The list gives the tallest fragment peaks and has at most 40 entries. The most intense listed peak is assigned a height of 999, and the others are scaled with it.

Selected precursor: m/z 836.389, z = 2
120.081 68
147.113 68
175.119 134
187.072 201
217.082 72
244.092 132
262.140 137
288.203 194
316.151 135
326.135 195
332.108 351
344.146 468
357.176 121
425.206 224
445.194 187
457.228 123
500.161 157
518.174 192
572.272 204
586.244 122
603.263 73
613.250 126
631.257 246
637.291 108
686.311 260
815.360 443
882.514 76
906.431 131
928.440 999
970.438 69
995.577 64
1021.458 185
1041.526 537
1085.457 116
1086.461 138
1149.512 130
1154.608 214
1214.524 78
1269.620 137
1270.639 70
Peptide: ADTDDLILENFYDK
Probability: 0.99
Modifications: none | Formula: C74H110N16O28 | Calculated monoisotopic mass: 1670.7675 Da | Intensity explained: 73% | Protein match: Calmegin (CLGN, O14967) | Position in protein: 160-173 | Taxon: Homo sapiens | Stretches of unproven order: A1-D2, T3-D5
Annotated peaks:
  147.113 y1
  262.140 y2
  425.206 y3
  572.272 y4
  686.311 y5
  815.360 y6
  928.440 y7
  1041.526 y8
  1154.608 y9
  187.072 b2
  518.174 b5
  631.257 b6
  500.161 b5-H2O
  613.250 b6-H2O
  603.263 a6
  217.082 int. DT
  244.092 int. EN
  332.108 int. DTD
  344.146 int. DDL
  357.176 int. LEN
  445.194 int. TDDL
  457.228 int. DDLI
  120.081 imm F

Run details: The sample derives from Homo sapiens. Experimental condition: run type: fraction series; strain: Hep3B; material: cells; health: hepatocellular carcinoma; method: Q Exactive, data-dependent LC-MS/MS; fraction: fraction 21. Fragmentation type: HCD.